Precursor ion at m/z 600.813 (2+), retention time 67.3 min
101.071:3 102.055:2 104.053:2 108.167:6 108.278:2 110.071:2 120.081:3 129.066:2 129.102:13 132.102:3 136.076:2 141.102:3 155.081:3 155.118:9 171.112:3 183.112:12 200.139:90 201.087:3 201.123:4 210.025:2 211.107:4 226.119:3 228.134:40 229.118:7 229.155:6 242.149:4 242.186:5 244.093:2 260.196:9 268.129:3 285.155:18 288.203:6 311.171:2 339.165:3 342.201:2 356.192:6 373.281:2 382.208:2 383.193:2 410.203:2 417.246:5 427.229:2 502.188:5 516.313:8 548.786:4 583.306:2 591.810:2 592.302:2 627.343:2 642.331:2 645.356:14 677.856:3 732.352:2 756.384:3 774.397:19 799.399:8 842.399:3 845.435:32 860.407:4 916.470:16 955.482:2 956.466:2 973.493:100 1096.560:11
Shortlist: {"NLGAAEEVERL": "very high, 99%"}
Modified residues: none
Chemical formula: C50H85N15O19
Observed mass: 1199.611 Da
Order taken from the database: N1-L2
Fragment ions:
101.071 → internal-GA-CO
102.055 → imm(E)
129.066 → internal-GA
132.102 → y1
171.112 → internal-LG
200.139 → a2
201.087 → internal-AE
201.123 → internal-EV-CO
211.107 → b2-NH3
228.134 → b2
229.118 → internal-EV
242.149 → internal-LGA
268.129 → b3-NH3
285.155 → b3
288.203 → y2
339.165 → b4-NH3
356.192 → b4
410.203 → b5-NH3
417.246 → y3
427.229 → b5
516.313 → y4
591.810 → p-H2O++
592.302 → p-NH3++
627.343 → y5-H2O
645.356 → y5
756.384 → y6-H2O
774.397 → y6
845.435 → y7
916.470 → y8
955.482 → y9-H2O
956.466 → y9-NH3
973.493 → y9

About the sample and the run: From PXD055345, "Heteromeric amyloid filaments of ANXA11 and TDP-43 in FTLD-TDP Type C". Sampled organism(s): Homo sapiens. Sample details: material: prefrontal cortex, sarkosyl-insoluble filament extract; clinical group: FTLD-TDP type C; extract: sarkosyl-insoluble, chymotrypsin digest; fraction: 1. Protease for the digest: chymotrypsin. Spectra were recorded on Q Exactive Plus using HCD fragmentation.